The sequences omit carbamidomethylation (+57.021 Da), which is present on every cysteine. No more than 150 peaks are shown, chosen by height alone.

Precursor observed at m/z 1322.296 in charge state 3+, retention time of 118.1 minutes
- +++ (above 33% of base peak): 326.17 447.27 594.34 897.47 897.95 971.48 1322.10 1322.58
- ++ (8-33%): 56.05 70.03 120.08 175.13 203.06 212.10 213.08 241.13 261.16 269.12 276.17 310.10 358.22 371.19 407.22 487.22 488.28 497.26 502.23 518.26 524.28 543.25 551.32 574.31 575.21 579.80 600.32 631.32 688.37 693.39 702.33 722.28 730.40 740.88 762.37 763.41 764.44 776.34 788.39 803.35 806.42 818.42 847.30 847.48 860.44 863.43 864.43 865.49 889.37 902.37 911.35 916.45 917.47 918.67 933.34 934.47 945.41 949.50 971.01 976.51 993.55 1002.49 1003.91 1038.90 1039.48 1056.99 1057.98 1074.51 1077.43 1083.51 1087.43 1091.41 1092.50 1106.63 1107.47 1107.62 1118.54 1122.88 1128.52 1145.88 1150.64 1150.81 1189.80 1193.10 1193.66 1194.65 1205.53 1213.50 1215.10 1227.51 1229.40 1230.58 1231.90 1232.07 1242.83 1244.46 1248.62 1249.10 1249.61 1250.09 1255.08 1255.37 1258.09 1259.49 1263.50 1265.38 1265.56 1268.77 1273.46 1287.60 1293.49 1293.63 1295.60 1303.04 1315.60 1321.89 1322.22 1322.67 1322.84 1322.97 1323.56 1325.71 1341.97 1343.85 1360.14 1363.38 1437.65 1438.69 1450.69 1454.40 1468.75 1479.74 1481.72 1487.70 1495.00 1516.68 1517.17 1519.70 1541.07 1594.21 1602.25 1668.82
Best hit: LFEQLMTAGTGVSDSPSMGDFPDLGSMSLQTAVFK(+43.01)TR 90%
PTMs: carbamylation on K35; Molecular formula: C171H270N44O58S3; Theoretical neutral mass: 3963.8693 Da; Share of listed intensity explained: 30%; Bonds covered: 21 of 36; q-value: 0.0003; Protein: Poly(3-hydroxyalkanoate) granule-associated 12 kDa protein (gap12, I3R9Z1); Residues whose order the peaks leave open: L1-F2, E3-Q4, L5-M6, T10-V12, S15-D20, P22-L24, G25-M27, T36-R37
Ion assignments: 120.08 = F immonium, 261.16 = b2+, 276.17 = y2+, 326.17 = internal PDL, 371.19 = internal EQL, 447.27 = y3+, 488.28 = y8-H2O++, 502.23 = internal EQLM, 518.26 = b4+, 594.34 = y4+, 693.39 = y5+, 762.37 = b6+, 764.44 = y6+, 847.48 = y7-H2O+, 863.43 = b7+, 864.43 = b7+ isotope, 865.49 = y7+, 897.47 = y16++, 916.45 = b8-H2O+, 934.47 = b8+, 971.01 = y17++, 976.51 = y8-NH3+, 993.55 = y8+, 1106.63 = y9+, 1193.66 = y10+, 1248.62 = b12+, 1249.10 = y23-H2O++, 1249.61 = y23-H2O++ isotope, 1258.09 = y23++, 1315.60 = y24++, 1450.69 = b14+, 1468.75 = y13+, 1487.70 = y28++, 1519.70 = b15-H2O+, 1602.25 = y31++

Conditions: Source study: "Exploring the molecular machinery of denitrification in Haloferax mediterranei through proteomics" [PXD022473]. This sample is of Haloferax mediterranei ATCC 33500 origin. The sample: strain: R-4 (ATCC 33500); material: membrane fraction (detergent micelles); genotype: wild type; treatment: anaerobic with 50 mM nitrate (denitrifying); time: 6 days anaerobic incubation; medium: 20% salt water with 0.5% yeast extract; extract: Triton X-100 solubilised membrane proteins; method: reversed-phase peptide LC, positive ESI QTOF, Auto MS/MS. Digest: trypsin. Fragmentation by CID.